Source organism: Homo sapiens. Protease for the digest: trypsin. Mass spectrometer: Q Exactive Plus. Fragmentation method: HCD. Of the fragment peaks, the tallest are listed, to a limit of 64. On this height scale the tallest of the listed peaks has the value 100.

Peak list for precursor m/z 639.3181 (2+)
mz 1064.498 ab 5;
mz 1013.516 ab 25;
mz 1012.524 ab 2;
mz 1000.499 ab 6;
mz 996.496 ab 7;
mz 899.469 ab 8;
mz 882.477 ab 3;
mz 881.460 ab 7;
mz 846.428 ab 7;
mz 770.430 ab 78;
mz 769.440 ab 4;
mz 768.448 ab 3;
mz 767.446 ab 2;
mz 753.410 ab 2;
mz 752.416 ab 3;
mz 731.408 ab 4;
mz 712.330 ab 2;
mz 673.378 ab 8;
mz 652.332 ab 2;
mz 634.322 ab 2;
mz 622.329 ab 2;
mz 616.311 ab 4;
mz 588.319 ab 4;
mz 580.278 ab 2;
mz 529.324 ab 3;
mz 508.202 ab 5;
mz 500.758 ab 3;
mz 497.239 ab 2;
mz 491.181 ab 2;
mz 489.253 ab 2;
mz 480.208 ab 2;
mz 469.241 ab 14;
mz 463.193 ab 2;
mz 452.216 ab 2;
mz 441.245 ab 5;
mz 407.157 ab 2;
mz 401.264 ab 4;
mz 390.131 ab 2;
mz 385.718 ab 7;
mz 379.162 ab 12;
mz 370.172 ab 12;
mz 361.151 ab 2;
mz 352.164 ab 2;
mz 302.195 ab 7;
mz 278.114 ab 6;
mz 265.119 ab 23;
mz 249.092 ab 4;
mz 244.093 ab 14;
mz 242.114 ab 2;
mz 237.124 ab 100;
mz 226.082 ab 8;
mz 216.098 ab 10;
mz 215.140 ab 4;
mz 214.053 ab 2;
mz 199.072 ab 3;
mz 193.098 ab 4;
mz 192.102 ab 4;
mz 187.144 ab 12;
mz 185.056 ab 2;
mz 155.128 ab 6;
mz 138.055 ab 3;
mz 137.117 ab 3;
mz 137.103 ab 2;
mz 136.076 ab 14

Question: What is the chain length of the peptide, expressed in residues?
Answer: 11 amino acid residues.

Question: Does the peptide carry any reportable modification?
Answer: Yes. Mods: a heavy SILAC label on K11.

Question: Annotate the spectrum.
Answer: 155.128: y1 +K[+8.0142], 302.195: y2 +F, 401.264: y3 +V, 529.324: y4 +Q, 673.378: y6 +GS, 770.430: y7 +P, 385.718: y7++, 899.469: y8 +E, 1013.516: y9 +N, 265.119: b2 +TY, 379.162: b3 +N, 508.202: b4 +E, 137.117: y1-H2O, 752.416: y7-H2O, 753.410: y7-NH3, 881.460: y8-H2O, 996.496: y9-NH3, 580.278: y10-NH3++, 361.151: b3-H2O, 491.181: b4-NH3, 237.124: a2, 480.208: a4, 216.098: int. SQ, 226.082: int. NE-H2O, 242.114: int. PGS, 244.093: int. NE, 278.114: int. YN, 370.172: int. PGSQ, 407.157: int. YNE, 469.241: int. PGSQV, 616.311: int. PGSQVF, 136.076: immonium Y

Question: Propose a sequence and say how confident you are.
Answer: TYNEPGSQVFK[+8.0142] (prob. 0.99)

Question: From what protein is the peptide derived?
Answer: Protein polybromo-1 (PBRM1, Q86U86), residues 261 to 271.